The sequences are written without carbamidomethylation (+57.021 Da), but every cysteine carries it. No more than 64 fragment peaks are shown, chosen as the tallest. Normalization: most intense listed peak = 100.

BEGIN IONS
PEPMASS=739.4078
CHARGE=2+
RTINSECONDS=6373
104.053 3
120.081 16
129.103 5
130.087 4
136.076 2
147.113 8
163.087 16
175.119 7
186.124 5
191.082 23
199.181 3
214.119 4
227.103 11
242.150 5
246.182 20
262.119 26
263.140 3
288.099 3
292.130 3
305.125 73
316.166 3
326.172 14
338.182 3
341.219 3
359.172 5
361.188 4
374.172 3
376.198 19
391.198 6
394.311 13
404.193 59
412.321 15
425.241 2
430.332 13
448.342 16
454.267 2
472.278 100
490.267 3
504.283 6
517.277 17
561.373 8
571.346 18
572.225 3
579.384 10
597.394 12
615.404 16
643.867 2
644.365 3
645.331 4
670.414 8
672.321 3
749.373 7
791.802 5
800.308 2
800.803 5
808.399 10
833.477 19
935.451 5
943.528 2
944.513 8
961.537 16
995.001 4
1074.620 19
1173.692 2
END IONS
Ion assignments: 147.113 (y1), 246.182 (y2), 472.278 (y4), 571.346 (y5), 670.414 (y6), 833.477 (y7), 961.537 (y8), 1074.620 (y9), 1173.692 (y10), 644.365 (y11(2+)), 191.082 (b1), 305.125 (b2), 404.193 (b3), 517.277 (b4), 645.331 (b5), 808.399 (b6), 129.103 (y1-18), 130.087 (y1-17), 454.267 (y4-18), 943.528 (y8-18), 944.513 (y8-17), 288.099 (b2-17), 163.087 (a1), 376.198 (a3), 186.124 (int(NV-28)), 214.119 (int(NV)), 227.103 (int(PE)), 242.150 (int(LQ)), 263.140 (int(YV)), 292.130 (int(QY)), 326.172 (int(VPE)), 341.219 (int(VLQ)), 391.198 (int(QYV)), 425.241 (int(VVPE)), 490.267 (int(QYVV)), 504.283 (int(VLQY)), 120.081 (imm F), 136.076 (imm Y)
Leading candidate: (carb)-FNVLQYVVPEVK
Chance of being right: 99%
Other possibilities: none close
Share of listed intensity explained: 73%
Bonds covered: 10 of 11
Observed mass: 1476.801 Da

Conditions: Organism of origin: Homo sapiens. The proteins had been digested by trypsin. Fragmentation = HCD.